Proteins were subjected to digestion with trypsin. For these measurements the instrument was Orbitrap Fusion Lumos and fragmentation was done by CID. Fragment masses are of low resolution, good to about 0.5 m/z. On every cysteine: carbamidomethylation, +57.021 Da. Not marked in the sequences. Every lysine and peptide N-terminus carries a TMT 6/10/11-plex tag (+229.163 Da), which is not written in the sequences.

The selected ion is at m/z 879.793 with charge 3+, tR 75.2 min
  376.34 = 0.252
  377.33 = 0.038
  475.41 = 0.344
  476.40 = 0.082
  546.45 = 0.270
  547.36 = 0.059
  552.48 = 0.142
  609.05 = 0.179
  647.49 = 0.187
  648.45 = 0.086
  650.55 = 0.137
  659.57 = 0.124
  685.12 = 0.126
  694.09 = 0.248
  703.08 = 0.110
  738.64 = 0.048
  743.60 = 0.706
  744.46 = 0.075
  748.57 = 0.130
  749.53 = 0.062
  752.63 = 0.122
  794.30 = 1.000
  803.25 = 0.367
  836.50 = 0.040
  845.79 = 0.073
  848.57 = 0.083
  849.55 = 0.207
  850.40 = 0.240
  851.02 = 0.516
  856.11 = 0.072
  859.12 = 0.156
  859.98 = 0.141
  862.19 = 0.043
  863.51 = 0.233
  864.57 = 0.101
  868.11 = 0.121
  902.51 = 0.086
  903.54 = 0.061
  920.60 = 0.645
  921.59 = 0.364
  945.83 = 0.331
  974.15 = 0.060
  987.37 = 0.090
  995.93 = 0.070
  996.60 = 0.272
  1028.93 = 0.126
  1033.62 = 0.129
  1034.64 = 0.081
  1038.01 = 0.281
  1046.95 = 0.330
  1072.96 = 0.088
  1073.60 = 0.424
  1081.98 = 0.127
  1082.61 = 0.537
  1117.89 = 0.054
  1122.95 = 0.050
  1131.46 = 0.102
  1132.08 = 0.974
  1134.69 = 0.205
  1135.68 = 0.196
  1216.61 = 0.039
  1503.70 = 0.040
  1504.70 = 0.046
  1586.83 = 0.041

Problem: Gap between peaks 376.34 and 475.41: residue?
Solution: The gap equals 99.07 and corresponds to valine (V), which has a residue mass of 99.07.

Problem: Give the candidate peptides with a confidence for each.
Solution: SSSHDSGTDITSVTLGDTTAVK
ID confidence: 0.99
Close rivals: n/a

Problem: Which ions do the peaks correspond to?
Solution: 376.34 y1; 377.33 y1 M+1; 475.41 y2; 476.40 y2 M+1; 546.45 y3; 547.36 y3 M+1; 552.48 b9(2+); 609.05 b10(2+); 647.49 y4; 648.45 y4 M+1; 650.55 b11-H2O(2+); 659.57 b11(2+); 694.09 b12-H2O(2+); 703.08 b12(2+); 743.60 b13-H2O(2+) or b5; 748.57 y5; 749.53 y5 M+1; 752.63 b13(2+); 803.25 b14(2+); 850.40 b15-H2O(2+); 863.51 y6; 864.57 y6 M+1; 902.51 y7-H2O; 920.60 y7; 921.59 y7 M+1; 945.83 b17(2+); 995.93 b18(2+); 1033.62 y8; 1034.64 y8 M+1; 1046.95 b19(2+); 1081.98 b20(2+); 1117.89 y20(2+); 1131.46 b21(2+); 1134.69 y9; 1216.61 b10; 1503.70 b13; 1504.70 b13 M+1; 1586.83 b14-H2O

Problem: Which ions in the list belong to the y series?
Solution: y1, y2, y3, y4, y5, y6, y7, y8, y9 and y20.